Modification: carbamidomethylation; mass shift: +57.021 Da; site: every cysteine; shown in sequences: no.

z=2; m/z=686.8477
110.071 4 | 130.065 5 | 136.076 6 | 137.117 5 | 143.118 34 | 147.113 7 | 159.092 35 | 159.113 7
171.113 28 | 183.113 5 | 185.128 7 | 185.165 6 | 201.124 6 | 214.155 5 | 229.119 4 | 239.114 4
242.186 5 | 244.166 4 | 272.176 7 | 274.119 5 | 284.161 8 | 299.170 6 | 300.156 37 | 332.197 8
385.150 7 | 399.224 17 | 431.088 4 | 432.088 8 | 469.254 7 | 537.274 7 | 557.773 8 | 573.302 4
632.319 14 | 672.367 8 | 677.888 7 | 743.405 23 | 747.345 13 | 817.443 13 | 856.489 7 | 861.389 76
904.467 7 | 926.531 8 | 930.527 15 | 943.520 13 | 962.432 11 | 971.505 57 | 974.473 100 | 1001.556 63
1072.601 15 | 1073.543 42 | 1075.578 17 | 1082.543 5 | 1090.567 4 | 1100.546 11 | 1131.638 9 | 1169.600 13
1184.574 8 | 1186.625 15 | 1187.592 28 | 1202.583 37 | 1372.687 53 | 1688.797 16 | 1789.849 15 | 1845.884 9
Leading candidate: GLEVINDYHFR(+10)
Assignment confidence: near certain
Modified residues: a heavy SILAC label on R11
Calculated mass: 1371.6811 Da
Intensity explained: 49%
Backbone bonds with an ion: 9 of 10
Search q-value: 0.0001
Explained peaks:
- 110.071: H immonium
- 136.076: Y immonium
- 143.118: a2
- 171.113: b2
- 185.128: y1
- 201.124: internal EV-28
- 229.119: internal EV
- 300.156: b3
- 332.197: y2
- 399.224: b4
- 469.254: y3
- 537.274: y8(2+)
- 632.319: y4
- 747.345: y5
- 861.389: y6
- 974.473: y7
- 1073.543: y8
- 1184.574: y9-18
- 1202.583: y9
- 1372.687: prec

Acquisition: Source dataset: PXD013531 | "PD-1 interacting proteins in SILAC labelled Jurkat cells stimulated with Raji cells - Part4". Origin (species): Homo sapiens. Sample conditions: strain: Jurkat T cells with heavy-labelled Raji B cells; material: PD-1-OST affinity-purified complexes from cell lysate; extract: Strep-Tactin affinity purification. The proteins were cleaved with trypsin. Run on Orbitrap Fusion Lumos. Fragments with a clear isotope pattern were recalculated as singly charged ions.